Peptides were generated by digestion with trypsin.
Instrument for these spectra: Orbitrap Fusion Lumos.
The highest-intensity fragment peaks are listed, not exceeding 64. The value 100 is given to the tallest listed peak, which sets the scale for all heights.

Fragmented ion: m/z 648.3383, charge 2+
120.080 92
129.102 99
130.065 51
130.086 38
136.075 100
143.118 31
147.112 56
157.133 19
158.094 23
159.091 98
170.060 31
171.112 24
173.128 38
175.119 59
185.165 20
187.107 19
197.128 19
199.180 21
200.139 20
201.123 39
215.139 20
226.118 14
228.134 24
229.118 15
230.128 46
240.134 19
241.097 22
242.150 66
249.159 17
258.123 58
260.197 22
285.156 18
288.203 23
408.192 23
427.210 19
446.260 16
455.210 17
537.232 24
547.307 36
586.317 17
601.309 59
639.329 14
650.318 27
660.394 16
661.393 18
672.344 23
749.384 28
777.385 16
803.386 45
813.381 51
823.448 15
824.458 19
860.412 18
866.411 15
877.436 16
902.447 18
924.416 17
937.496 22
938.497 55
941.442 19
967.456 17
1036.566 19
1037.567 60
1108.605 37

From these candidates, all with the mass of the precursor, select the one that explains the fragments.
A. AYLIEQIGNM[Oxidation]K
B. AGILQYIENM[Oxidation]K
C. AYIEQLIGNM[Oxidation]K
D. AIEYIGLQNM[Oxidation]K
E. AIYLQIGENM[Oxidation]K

B fits best. Matches (b and y ions) = 2 for A, 7 for B, 2 for C, 2 for D and 3 for E.

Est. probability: 0.99
Interpreted peaks:
ion	m/z
y1-H2O	129.10
y1-NH3	130.09
imm(Y)	136.08
y1	147.11
b3	242.15
y3	408.19
y4	537.23
y5-CH4SO	586.32
prec-H2O²⁺	639.33
y5	650.32
y6-CH4SO	749.38
y6	813.38
y7-CH4SO	877.44
y7-NH3	924.42
y7	941.44